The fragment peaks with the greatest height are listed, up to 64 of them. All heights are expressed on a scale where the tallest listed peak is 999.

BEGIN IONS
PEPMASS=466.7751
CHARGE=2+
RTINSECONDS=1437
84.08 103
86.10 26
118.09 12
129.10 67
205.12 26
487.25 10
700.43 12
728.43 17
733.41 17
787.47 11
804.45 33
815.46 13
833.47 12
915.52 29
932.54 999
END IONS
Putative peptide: KAGEKTISV (favoured, 75%) / KAGLGSITSV (outside chance, 15%)
More than one peptide fits the precursor and some of the fragments.
Observed mass: 931.536 Da
What each peak is, taking the likeliest candidate: 84.08: imm K-17, 86.10: imm L/I, 118.09: y1, 205.12: y2, 700.43: a7, 728.43: b7, 733.41: y7, 787.47: a8, 804.45: y8, 815.46: b8, 932.54: prec

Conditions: In terms of species, the sample is from Homo sapiens. The sample: run type: fraction series; strain: SK-N-MC expressing HLA-A*02:01; material: cells; health: Ewing sarcoma; treatment: untreated; extract: HLA class I peptides (bb7.2 immunoprecipitation); fraction: 2. No protease was used to prepare these peptides. MS/MS acquired on Orbitrap Fusion.